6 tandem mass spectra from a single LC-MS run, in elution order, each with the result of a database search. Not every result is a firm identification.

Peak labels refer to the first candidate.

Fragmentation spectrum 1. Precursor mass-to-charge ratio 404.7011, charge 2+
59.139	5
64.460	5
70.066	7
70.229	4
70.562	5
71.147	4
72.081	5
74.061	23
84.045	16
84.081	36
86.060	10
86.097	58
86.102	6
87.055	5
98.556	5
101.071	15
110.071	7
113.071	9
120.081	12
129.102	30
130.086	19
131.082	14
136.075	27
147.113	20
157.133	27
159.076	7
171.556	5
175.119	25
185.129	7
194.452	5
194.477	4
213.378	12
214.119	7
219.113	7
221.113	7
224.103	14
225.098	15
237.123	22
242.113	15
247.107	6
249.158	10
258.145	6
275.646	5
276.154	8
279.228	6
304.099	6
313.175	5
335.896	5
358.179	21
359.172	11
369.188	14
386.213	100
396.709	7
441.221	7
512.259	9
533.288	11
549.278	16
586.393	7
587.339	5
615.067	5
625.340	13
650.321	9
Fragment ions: 175.119 = y1 +R, 386.213 = y3 +PN, 549.278 = y4 +Y, 650.321 = y5 +T, 159.076 = b2 +GT, 369.188 = y3-NH3, 242.113 = b3-H2O, 131.082 = a2, 70.066 = imm P, 74.061 = imm T, 87.055 = imm N, 136.075 = imm Y
Hits: {"GTTYPNR": "toss-up"}

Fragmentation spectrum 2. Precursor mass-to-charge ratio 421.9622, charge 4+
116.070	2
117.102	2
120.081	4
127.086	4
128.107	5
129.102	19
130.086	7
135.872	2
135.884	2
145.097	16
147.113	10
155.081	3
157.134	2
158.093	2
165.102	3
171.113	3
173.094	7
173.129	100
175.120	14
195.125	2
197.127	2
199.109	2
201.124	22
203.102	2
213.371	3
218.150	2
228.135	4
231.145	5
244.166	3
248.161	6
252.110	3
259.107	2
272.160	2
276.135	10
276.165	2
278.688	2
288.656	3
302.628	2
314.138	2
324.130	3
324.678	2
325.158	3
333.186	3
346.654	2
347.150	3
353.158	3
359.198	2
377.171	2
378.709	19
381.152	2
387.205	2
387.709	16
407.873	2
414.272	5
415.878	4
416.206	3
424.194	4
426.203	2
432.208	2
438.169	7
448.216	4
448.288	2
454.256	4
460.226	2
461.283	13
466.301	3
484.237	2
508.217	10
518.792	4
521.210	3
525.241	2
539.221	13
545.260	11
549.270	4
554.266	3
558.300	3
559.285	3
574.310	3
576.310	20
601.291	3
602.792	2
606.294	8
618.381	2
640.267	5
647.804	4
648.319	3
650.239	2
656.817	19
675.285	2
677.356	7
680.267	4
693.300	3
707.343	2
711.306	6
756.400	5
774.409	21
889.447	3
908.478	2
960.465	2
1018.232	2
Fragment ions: none
Hits: unknown

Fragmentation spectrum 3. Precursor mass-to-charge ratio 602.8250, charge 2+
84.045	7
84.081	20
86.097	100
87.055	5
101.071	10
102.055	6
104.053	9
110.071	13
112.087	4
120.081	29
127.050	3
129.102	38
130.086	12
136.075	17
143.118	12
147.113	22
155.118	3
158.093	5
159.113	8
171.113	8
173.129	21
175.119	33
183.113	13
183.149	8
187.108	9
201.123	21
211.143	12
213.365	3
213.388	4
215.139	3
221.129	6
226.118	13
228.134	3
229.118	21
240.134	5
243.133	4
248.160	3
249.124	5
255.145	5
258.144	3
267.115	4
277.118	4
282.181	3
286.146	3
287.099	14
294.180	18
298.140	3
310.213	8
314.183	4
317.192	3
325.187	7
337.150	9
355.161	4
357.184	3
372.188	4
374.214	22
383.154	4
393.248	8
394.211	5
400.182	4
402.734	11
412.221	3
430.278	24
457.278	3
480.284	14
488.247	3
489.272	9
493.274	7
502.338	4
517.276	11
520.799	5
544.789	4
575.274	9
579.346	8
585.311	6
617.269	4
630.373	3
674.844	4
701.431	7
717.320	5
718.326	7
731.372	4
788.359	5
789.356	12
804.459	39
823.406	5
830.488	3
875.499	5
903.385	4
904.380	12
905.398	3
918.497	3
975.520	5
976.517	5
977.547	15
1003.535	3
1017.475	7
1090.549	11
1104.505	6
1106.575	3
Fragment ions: none
Hits: unidentified

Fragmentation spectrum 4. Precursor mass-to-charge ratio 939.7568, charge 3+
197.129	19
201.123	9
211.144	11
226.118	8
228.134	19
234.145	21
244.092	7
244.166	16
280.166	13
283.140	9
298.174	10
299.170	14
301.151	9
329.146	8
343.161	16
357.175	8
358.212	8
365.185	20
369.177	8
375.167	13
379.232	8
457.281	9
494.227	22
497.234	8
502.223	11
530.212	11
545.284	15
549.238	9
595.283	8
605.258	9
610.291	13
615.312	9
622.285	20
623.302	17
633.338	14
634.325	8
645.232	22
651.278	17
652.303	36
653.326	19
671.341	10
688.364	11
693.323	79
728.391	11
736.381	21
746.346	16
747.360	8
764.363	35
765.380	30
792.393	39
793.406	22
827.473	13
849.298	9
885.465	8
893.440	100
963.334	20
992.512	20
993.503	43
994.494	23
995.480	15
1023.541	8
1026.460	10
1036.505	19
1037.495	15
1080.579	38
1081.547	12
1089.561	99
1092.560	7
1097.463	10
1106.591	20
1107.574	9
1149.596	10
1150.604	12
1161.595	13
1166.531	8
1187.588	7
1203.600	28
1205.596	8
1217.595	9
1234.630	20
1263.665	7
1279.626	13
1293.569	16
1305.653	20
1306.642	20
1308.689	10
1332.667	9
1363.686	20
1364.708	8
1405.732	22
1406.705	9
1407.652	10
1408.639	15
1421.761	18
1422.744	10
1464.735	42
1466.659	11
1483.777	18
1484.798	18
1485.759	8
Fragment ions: none
Hits: unassigned

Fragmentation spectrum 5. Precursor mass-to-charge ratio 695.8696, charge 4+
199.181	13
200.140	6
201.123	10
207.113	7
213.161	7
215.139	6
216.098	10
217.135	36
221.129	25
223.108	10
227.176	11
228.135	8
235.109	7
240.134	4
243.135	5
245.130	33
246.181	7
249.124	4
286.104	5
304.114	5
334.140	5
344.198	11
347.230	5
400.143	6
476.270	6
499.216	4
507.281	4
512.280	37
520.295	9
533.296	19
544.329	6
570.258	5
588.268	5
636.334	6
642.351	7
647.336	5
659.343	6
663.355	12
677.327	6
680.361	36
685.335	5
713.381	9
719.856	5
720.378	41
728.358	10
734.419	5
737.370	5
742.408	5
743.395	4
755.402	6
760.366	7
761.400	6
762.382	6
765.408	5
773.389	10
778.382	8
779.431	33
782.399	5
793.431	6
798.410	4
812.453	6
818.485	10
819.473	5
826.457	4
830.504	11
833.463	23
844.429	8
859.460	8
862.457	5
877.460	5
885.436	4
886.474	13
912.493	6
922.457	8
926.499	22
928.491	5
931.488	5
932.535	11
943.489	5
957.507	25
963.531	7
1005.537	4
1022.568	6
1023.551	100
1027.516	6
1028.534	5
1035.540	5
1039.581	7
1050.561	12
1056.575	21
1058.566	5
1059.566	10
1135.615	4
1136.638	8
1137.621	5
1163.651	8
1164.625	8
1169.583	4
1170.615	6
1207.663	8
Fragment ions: none
Hits: unassigned
Several fragments fit a peptide of similar m/z: QVVDKGIEVAIVIGGGNIFR (3+), giving 228.135 = b2, 663.355 = y6, 720.378 = y7, 833.463 = y8, 932.535 = y9, 1039.581 = b10

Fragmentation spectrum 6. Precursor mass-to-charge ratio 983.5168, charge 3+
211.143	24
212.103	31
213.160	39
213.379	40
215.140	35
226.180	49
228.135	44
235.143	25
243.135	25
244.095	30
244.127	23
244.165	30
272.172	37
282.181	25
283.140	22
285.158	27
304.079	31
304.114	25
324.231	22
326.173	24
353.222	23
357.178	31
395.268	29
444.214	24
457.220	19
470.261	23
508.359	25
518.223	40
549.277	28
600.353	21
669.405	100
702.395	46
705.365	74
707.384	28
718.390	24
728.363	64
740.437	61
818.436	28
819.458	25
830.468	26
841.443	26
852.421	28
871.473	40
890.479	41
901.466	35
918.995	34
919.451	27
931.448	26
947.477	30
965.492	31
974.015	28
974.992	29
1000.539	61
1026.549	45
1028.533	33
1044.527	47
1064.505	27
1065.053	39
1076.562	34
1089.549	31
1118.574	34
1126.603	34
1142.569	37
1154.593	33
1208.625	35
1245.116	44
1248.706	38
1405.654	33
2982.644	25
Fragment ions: none
Hits: no reliable match

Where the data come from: The sample was taken from Maribacter sp. MAR_2009_72. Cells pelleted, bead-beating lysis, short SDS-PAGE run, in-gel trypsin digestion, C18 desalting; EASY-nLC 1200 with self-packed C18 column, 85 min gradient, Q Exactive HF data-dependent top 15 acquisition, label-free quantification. Recorded for this sample: strain: MAR_2009_72 (DSM 29384); material: cells; medium: HaHa_100V with 0.3 g/L casamino acids; treatment: galactose; dose: 2 g/L; time: harvest at OD600 0.25. The protease here was trypsin. Measured on Q Exactive HF (HCD).